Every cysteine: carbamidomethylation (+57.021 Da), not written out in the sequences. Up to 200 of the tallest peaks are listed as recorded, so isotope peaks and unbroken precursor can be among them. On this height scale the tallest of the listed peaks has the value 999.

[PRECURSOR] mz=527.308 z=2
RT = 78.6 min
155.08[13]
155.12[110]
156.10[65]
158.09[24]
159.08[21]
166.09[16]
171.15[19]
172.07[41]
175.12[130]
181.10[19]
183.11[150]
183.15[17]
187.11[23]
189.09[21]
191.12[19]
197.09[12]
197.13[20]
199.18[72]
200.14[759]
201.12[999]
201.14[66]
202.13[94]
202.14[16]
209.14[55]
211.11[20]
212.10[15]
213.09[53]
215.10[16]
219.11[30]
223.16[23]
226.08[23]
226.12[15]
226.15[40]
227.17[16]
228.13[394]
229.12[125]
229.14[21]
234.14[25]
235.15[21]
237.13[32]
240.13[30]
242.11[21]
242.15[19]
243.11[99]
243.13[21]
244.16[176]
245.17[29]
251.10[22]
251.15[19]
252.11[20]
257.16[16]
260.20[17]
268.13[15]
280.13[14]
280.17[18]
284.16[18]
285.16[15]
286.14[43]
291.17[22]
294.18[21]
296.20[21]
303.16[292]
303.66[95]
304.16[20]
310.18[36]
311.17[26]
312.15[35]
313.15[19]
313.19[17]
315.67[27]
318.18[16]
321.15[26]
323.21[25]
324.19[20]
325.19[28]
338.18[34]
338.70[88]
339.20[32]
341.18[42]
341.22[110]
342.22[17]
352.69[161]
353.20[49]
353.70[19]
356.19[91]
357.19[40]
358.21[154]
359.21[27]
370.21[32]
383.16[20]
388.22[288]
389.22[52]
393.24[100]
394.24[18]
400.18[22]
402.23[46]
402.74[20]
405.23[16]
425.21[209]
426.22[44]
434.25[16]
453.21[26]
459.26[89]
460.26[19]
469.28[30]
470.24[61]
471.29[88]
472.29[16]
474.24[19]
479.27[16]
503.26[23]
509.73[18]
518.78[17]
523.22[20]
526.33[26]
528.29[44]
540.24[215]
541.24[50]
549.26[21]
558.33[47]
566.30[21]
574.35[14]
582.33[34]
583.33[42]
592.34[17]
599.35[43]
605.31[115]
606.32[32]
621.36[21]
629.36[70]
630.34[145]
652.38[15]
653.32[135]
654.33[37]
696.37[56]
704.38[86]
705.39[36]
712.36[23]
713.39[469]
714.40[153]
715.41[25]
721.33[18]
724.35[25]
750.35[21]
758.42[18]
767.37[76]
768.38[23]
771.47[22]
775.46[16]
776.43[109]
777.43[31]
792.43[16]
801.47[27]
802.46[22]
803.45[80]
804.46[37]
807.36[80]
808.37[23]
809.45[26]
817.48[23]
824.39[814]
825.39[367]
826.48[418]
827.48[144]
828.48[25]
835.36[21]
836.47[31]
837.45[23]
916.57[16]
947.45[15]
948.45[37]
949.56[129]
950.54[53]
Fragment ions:
y2 +PK: 244.16
y3 +N: 358.21
y4 +L: 471.29
y5 +Q: 599.35
y6 +N: 713.39
y7 +I: 826.48
b2 +NL: 228.13
b3 +I: 341.22
b5 +NQ: 583.33
y2-H2O: 226.15
y3-NH3: 341.18
y5-NH3: 582.33
y6-NH3: 696.37
y7-NH3: 809.45
y7-NH3(2+): 405.23
b2-NH3: 211.11
b3-H2O: 323.21
b3-NH3: 324.19
b5-NH3: 566.30
b7-H2O: 792.43
a2: 200.14
internal LNP: 325.19
internal INQ: 356.19
internal LINQ: 469.28
a2 13C: 201.14
a2 13C2: 202.14
b2 13C: 229.14
y2 13C: 245.17
b3 13C: 342.22
internal INQ 13C: 357.19
y3 13C: 359.21
y4 13C: 472.29
y6 13C: 714.40
y7 13C: 827.48
y7 13C2: 828.48
Potential peptides: {"NLINQLNPK": "99%"}
Formula: C46H80N14O14
Matched intensity: 31%
Backbone bonds with an ion: 6 of 8
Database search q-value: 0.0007
Protein: Triosephosphate isomerase (tpiA, O66686)
Protein positions: 190-198
Species: Aquifex aeolicus
Neutral mass: 1052.601 Da
Probably co-isolated: RVHPDVVFAVAPGSK (3+), giving y2 234.14, y3 291.17, y4 388.22, b3 393.24, y5 459.26, y6 558.33, b5 605.31, y7 629.36, b6 704.38, y8 776.43, b7 803.45

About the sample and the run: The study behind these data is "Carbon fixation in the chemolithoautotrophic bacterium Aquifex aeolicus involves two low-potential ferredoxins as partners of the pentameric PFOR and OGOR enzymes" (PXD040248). Sample: Aquifex aeolicus. Conditions of this sample: strain: VF5; material: cells; medium: SME mineral medium with thiosulfate under H2/CO2; time: late exponential phase; extract: total protein extract (5% SDS), S-Trap digestion. The peptides result from digestion with trypsin. The peptide ions were fragmented by HCD; the mass spectrometer was Q Exactive.